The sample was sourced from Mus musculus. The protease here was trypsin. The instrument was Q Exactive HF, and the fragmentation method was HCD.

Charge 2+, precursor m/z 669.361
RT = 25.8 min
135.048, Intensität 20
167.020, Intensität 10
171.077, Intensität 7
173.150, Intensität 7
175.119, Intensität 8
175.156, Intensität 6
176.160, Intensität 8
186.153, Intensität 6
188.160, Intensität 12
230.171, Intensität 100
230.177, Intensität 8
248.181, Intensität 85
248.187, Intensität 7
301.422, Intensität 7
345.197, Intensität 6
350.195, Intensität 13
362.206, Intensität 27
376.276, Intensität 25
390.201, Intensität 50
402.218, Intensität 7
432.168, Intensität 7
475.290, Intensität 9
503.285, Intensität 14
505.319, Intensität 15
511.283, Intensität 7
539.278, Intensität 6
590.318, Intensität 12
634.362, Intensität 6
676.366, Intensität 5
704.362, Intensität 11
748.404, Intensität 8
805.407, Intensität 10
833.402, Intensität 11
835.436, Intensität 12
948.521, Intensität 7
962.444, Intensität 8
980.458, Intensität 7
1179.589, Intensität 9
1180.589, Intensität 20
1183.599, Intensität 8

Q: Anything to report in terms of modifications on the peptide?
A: Yes, it has a TMT 6/10/11-plex tag on the N-terminus, carbamidomethylation on C1 and a TMT 6/10/11-plex tag on K7.

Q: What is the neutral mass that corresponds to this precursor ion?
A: It comes to 1336.707 Da, via (m/z − 1.00728) × 2.

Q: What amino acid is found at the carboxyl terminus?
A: The residue is lysine (K).

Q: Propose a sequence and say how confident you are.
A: (+229.16)-C(+57.02)LSNEEK(+229.16)
P(correct): 99%

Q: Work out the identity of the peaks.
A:
m/z 230.171: intact tag
m/z 390.201: b(1)+
m/z 362.206: a(1)+
m/z 376.276: y(1)+
m/z 505.319: y(2)+
m/z 503.285: b(2)+
m/z 835.436: y(5)+
m/z 590.318: b(3)+
m/z 704.362: b(4)+
m/z 833.402: b(5)+
m/z 805.407: a(5)+
m/z 475.290: a(2)+
m/z 962.444: b(6)+
m/z 748.404: y(4)+
m/z 948.521: y(6)+
m/z 634.362: y(3)+
m/z 676.366: a(4)+